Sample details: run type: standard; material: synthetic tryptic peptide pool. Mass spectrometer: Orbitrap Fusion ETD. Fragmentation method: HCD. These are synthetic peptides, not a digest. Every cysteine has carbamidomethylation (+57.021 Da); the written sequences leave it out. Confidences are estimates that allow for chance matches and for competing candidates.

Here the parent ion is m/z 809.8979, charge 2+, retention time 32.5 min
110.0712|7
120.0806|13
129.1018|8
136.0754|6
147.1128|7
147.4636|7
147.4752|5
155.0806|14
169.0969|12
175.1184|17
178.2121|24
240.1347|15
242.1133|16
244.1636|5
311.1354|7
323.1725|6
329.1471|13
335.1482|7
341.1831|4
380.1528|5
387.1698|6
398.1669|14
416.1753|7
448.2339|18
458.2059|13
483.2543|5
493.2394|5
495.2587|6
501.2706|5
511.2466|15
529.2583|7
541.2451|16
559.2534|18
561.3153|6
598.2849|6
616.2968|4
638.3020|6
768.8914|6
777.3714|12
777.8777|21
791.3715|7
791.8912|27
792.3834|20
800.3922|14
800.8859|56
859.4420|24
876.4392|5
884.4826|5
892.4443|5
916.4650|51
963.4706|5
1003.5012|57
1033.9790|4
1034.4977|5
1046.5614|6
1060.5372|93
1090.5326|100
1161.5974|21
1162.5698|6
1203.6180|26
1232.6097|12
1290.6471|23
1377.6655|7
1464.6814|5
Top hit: PGSSSLSSGPNSILCR, 99%
Modifications: only the fixed ones | Chemical formula: C65H111N21O25S | Theoretical neutral mass: 1617.7781 Da | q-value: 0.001 | Stretches of unproven order: P1-G2, P10-S12
Peak annotations: 155.08 is b2, 175.12 is y1, 242.11 is b3, 311.14 is b4-H2O, 329.15 is b4, 335.15 is y2, 398.17 is b5-H2O, 416.18 is b5, 448.23 is y3, 493.24 is y9-H2O^2+, 501.27 is a6, 511.25 is b6-H2O, 529.26 is b6, 561.32 is y4, 598.28 is b7-H2O, 616.30 is b7, 800.89 is prec-H2O^2+, 859.44 is y7, 916.47 is y8, 1003.50 is y9, 1090.53 is y10, 1203.62 is y11, 1290.65 is y12, 1377.67 is y13, 1464.68 is y14